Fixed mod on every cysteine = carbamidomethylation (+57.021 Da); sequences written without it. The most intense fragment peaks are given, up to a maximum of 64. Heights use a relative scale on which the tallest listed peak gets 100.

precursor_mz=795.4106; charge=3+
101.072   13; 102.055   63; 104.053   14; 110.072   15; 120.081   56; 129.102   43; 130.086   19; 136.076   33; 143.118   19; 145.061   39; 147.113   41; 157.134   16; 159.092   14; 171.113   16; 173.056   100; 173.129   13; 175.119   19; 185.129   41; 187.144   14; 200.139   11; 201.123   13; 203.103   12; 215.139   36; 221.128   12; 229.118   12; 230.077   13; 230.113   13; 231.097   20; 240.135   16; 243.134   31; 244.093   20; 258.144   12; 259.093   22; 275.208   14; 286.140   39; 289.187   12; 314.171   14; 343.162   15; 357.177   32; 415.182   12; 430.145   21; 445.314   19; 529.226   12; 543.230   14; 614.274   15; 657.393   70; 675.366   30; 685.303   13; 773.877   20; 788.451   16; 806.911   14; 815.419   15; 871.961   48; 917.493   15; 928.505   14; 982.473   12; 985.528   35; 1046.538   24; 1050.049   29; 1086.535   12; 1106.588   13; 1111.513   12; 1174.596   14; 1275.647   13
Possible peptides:
* [+43.0058]-ELENIIQETEKELDPDGLKK | 0.99
Modifications: carbamylation on the N-terminus
Formula: C102H170N26O39
Precursor mass error: -0.8 ppm
Cleavages seen: 11 of 19
Source protein: Protein OS-9 (OS9, Q13438)
Organism: Homo sapiens
Residues the ladder does not order: Q7-L13, P15-D16, G17-L18
Interpreted peaks: 101.072 [imm. Q], 102.055 [imm. E], 129.102 [y1-H2O], 130.086 [y1-NH3], 145.061 [a1], 147.113 [y1], 173.056 [b1], 258.144 [a2], 275.208 [y2], 286.140 [b2], 357.177 [int LEN], 415.182 [b3], 445.314 [y4], 529.226 [b4], 657.393 [y6], 806.911 [b13 2+], 815.419 [y14 2+], 871.961 [y15 2+], 928.505 [y16 2+], 985.528 [y17 2+], 1050.049 [y18 2+], 1106.588 [y19 2+]

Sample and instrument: Origin (species): Homo sapiens. Experimental condition: material: bladder tissue; method: LC-MS/MS, Q Exactive HF. The proteins had been digested by trypsin. Fragmentation was carried out by HCD.